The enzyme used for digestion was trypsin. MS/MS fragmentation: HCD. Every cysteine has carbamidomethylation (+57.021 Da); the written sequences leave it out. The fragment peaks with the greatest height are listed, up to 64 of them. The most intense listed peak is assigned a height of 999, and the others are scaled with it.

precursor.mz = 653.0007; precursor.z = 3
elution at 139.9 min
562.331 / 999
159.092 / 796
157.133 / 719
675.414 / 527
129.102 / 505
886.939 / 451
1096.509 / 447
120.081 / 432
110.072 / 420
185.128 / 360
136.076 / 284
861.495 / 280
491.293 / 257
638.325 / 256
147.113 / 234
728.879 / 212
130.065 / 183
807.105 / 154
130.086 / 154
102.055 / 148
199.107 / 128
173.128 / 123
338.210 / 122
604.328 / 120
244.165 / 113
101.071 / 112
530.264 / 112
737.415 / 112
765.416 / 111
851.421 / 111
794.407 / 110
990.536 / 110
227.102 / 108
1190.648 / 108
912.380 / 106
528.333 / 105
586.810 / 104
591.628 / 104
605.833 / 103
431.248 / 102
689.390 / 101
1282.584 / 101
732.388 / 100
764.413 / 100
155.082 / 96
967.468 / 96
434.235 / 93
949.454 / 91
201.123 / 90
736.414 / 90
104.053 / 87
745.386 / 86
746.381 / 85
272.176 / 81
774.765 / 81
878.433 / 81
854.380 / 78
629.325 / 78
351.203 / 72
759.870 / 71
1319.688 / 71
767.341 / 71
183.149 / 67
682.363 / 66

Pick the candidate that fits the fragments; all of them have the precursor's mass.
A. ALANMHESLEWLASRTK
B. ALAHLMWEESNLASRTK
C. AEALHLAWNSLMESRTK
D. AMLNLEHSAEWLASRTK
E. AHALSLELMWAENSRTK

A
Matched fragment ions of the b and y series: 19 for A, 9 for B, 2 for C, 12 for D and 2 for E.

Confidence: 0.99
Peak labels: y1 (147.113) | y4 (491.293) | y5 (562.331) | y6 (675.414) | y6++ (338.210) | y7 (861.495) | y7++ (431.248) | y8 (990.536) | y10 (1190.648) | y11 (1319.688) | y12++ (728.879) | y13++ (794.407) | y14++ (851.421) | y15++ (886.939) | y15+++ (591.628) | y16+++ (629.325) | b2 (185.128) | b8 (854.380) | b9 (967.468) | b10 (1096.509) | b11 (1282.584) | y1-H2O (129.102) | y1-NH3 (130.086) | y15-NH3++ (878.433) | b9-H2O (949.454) | a2 (157.133) | internal-SL-CO (173.128) | internal-SL (201.123) | E immonium (102.055) | M immonium (104.053) | H immonium (110.072) | W immonium (159.092)